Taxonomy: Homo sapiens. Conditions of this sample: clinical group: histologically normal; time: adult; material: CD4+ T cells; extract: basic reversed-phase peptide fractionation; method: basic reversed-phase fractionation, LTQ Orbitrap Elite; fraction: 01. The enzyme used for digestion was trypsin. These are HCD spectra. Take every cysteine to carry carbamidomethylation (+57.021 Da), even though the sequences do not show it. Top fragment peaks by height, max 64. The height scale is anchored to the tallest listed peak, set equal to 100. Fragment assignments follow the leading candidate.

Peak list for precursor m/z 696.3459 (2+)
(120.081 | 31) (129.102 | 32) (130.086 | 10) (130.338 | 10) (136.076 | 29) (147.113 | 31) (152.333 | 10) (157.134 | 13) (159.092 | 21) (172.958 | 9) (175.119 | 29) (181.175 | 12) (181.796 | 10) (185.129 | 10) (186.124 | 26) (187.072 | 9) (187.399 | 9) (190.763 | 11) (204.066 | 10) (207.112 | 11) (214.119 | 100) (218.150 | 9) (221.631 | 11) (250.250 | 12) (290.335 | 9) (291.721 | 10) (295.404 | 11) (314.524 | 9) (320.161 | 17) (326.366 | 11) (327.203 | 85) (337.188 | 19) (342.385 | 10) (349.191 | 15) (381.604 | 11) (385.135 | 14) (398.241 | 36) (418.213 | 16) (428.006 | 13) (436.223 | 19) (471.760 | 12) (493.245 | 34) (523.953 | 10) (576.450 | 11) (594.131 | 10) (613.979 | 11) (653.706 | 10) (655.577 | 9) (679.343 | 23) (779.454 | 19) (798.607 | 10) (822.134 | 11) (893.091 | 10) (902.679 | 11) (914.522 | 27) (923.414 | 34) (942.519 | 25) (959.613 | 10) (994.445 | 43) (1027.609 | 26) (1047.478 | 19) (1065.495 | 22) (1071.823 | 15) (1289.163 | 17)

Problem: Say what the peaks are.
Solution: {"b2": 214.119, "b3": 327.203, "y10": 994.445, "b4": 398.241, "y9": 923.414, "y5": 493.245, "y1-H2O": 129.102, "y1": 147.113, "a2": 186.124, "y7": 679.343, "y11": 1065.495, "y4": 436.223, "y11-H2O": 1047.478, "y4-H2O": 418.213, "y3": 349.191, "int(LA-CO)": 157.134, "y1-NH3": 130.086, "int(LA)": 185.129, "int(AD)": 187.072, "y2": 218.150}

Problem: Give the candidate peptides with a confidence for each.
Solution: [Carbamyl]-GILAADESVGSMAK - 0.99